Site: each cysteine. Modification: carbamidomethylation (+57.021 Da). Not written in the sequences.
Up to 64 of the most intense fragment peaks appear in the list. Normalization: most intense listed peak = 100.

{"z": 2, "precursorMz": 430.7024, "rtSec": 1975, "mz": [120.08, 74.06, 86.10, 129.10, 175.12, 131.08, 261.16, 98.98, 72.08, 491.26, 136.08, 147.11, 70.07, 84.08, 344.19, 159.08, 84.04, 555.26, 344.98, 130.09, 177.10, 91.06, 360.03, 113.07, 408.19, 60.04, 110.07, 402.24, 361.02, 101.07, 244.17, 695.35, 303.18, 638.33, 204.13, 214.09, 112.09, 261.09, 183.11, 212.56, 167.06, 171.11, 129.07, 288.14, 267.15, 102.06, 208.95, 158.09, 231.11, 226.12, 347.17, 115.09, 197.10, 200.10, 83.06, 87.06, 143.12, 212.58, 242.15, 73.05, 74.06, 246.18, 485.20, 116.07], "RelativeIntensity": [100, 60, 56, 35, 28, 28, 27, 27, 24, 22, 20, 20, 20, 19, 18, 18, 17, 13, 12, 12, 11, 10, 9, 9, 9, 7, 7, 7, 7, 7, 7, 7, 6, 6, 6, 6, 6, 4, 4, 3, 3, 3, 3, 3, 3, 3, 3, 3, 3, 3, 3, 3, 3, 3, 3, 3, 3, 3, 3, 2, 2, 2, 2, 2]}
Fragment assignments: y1 +K (147.11), y2 +G (204.13), y3 +G (261.16), y4 +M[+15.9949] (408.19), y5 +F (555.26), b2 +TG (159.08), y1-H2O (129.10), y1-NH3 (130.09), y4-CH4SO (344.19), y5-CH4SO (491.26), y6-CH4SO (638.33), b3-H2O (288.14), a1 (74.06), a2 (131.08), imm K-NH3 (84.08), imm F (120.08)
Match: TGFFM[+15.9949]GGK - 99%
Molecular formula: C39H57N9O11S
Calculated mass: 859.3898 Da
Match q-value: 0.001
Neutral mass: 859.390 Da

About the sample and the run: Sample: Hyphomicrobium sp. MC8b. Sample conditions: strain: MC8b; material: cells; medium: mineral minimal medium; time: exponential phase; genome: PRJEB40967. Digestion: trypsin. Instrument: Q Exactive HF.